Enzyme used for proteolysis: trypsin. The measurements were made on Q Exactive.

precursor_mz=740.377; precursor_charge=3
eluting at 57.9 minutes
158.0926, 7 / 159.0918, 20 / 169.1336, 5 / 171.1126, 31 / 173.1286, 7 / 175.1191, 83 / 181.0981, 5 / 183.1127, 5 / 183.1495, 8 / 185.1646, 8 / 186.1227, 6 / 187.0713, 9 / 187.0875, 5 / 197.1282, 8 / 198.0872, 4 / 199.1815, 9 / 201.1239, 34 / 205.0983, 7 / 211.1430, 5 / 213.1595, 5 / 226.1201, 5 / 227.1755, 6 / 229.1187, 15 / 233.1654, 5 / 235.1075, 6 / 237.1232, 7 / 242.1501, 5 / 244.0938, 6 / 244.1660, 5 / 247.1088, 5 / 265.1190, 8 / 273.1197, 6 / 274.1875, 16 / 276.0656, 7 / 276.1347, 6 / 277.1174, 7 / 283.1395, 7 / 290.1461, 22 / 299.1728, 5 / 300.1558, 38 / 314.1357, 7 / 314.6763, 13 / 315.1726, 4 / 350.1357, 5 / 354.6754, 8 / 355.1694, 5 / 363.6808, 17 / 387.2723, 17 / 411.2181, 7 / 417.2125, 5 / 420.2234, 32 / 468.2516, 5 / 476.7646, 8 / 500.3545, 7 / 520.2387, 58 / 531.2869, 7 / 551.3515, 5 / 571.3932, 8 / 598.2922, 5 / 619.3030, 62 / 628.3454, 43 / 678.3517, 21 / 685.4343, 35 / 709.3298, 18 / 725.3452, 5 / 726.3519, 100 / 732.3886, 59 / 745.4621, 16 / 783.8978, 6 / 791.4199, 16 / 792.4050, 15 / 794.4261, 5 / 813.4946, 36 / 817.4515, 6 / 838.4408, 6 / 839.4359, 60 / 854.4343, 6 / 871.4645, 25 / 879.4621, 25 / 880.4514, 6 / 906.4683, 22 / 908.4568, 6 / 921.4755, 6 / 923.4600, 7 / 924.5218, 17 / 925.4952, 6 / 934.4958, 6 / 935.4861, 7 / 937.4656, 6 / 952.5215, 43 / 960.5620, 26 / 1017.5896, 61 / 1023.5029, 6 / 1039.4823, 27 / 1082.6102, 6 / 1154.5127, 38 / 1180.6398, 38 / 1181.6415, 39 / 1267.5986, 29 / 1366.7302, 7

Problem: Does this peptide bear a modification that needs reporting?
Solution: Yes (carbamidomethylation on C11).

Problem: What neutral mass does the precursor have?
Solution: That works out to 2218.109 Da: (m/z − 1.00728) × 3.

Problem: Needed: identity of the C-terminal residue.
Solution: R, that is, arginine.

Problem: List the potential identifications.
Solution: QRQPTDIILDC[Carbamidomethyl]FLVTEDR
Est. probability: 0.99
Close rivals: none in contention

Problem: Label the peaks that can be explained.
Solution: y1-NH3 at 158.0926, int. VT-CO at 173.1286, y1 at 175.1191, int. VT-H2O at 183.1127, int. LV-CO at 185.1646, int. II-CO at 199.1815, int. VT at 201.1239, int. LV at 213.1595, int. QP at 226.1201, int. II at 227.1755, int. DI at 229.1187, y2-NH3 at 273.1197, int. DC[Carbamidomethyl] at 276.0656, y2 at 290.1461, int. PTD at 314.1357, b6-H2O++ at 354.6754, b6-NH3++ at 355.1694, b6++ at 363.6808, b7-H2O++ at 411.2181, b7++ at 420.2234, b8-NH3++ at 468.2516, b8++ at 476.7646, y4 at 520.2387, y5 at 619.3030, b6-NH3 at 709.3298, b6 at 726.3519, y6 at 732.3886, b13-NH3++ at 792.4050, b7 at 839.4359, y7 at 879.4621, a8 at 924.5218, b8-NH3 at 935.4861, b8 at 952.5215, y8 at 1039.4823, y9 at 1154.5127, b10 at 1180.6398, b10 13C at 1181.6415, y10 at 1267.5986

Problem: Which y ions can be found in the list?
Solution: y1, y2, y4, y5, y6, y7, y8, y9 and y10.